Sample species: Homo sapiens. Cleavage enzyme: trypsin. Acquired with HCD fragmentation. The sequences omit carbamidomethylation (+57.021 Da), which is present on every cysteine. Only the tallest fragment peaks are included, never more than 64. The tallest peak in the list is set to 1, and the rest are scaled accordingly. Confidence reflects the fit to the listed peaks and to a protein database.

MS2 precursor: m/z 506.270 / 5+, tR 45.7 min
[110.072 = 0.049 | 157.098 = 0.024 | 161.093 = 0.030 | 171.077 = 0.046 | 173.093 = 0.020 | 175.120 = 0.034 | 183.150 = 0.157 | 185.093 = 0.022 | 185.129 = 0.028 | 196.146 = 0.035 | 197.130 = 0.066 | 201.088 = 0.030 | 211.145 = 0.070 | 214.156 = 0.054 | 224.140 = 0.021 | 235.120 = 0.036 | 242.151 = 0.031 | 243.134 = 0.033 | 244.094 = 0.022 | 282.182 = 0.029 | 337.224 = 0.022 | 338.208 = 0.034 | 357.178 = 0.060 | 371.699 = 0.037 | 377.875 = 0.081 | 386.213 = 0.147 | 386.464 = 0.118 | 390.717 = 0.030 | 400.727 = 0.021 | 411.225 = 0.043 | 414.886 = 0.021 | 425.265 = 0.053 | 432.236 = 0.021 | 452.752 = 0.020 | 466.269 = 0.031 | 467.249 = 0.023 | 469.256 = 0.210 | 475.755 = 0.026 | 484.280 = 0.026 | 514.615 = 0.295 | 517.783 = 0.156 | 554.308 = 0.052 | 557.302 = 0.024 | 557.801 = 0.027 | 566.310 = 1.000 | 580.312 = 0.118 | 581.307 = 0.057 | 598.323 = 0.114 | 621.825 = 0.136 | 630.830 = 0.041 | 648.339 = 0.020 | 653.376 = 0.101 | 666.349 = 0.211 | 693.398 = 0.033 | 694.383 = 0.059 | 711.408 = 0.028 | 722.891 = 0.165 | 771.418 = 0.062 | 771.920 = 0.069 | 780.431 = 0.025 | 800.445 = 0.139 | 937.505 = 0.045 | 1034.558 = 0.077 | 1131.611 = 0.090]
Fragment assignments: 175.120 y1; 425.265 y3; 554.308 y4; 653.376 y5; 800.445 y6; 400.727 y6^2; 937.505 y7; 469.256 y7^2; 1034.558 y8; 517.783 y8^2; 1131.611 y9; 566.310 y9^2; 377.875 y9^3; 630.830 y10^2; 666.349 y11^2; 722.891 y12^2; 771.418 y13^2; 514.615 y13^3; 242.151 b2; 484.280 b4; 598.323 b5; 711.408 b6; 557.302 y9-18^2; 557.801 y9-17^2; 621.825 y10-18^2; 224.140 b2-18; 337.224 b3-18; 338.208 b3-17; 466.269 b4-18; 467.249 b4-17; 580.312 b5-18; 693.398 b6-18; 694.383 b6-17; 780.431 b7-18; 214.156 a2; 157.098 internal SP-28; 173.093 internal AE-28; 183.150 internal PL-28; 185.093 internal SP; 185.129 internal LA; 201.088 internal AE; 211.145 internal PL; 235.120 internal PH; 243.134 internal LE; 244.094 internal EN; 282.182 internal PLA; 357.178 internal LEN; 411.225 internal PLAE; 110.072 imm(H); 771.920 y13^2 isotope
First choice: QILENLSTSPLAEPPHFVEHIR
Confidence: probable, 90%
Molecular formula: C114H179N31O34; Monoisotopic mass: 2526.3231 Da; Bond coverage: 16 of 21; Protein: Protein N-terminal asparagine amidohydrolase (NTAN1, Q96AB6); Precursor neutral mass: 2526.314 Da